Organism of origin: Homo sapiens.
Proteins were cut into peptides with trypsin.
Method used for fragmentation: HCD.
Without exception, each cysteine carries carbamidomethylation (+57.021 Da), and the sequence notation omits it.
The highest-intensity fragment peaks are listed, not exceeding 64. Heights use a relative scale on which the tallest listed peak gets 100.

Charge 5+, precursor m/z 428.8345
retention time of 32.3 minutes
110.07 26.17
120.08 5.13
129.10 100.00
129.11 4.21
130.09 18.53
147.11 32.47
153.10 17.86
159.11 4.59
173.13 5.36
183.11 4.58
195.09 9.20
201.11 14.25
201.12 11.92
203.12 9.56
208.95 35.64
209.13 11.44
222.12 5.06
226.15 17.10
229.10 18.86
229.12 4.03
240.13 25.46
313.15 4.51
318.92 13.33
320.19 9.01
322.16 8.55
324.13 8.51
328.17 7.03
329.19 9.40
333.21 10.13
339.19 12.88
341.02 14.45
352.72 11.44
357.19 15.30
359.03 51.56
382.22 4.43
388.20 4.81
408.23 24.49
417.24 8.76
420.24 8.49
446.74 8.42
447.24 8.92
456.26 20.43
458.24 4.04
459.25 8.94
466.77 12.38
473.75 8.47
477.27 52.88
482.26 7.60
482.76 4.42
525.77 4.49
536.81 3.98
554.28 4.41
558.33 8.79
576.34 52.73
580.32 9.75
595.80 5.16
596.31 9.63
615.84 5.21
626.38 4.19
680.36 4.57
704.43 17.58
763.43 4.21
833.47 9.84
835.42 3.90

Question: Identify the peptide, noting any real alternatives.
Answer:
1) KPMVLGHEASGTVEKVGSSVK | 99%

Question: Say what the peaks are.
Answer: 129.10 (y1-H2O) | 477.27 (y5) | 576.34 (y6) | 147.11 (y1) | 110.07 (immonium H) | 408.23 (y8-H2O++) | 456.26 (b4) | 229.10 (internal PM) | 130.09 (y1-NH3) | 704.43 (y7) | 226.15 (b2) | 357.19 (b3) | 201.11 (internal PM-CO) | 339.19 (b3-H2O) | 466.77 (y9++) | 201.12 (internal TV) | 209.13 (b2-NH3) | 352.72 (y7++) | 333.21 (y3) | 833.47 (y8) | 580.32 (y12-H2O++) | 195.09 (internal GH) | 459.25 (y5-H2O) | 447.24 (b8++ iso1) | 558.33 (y6-H2O) | 417.24 (y8++) | 324.13 (internal GHE) | 420.24 (y4) | 473.75 (b9-NH3++) | 446.74 (b8++) | 482.26 (b9++) | 328.17 (internal PMV) | 173.13 (internal TV-CO) | 615.84 (y13-H2O++) | 595.80 (b12-H2O++) | 183.11 (internal TV-H2O) | 680.36 (y14-H2O++) | 525.77 (b10++) | 382.22 (b7++) | 554.28 (b11++) | 763.43 (b7) | 626.38 (b6) | 229.12 (internal VE) | 536.81 (y11-H2O++)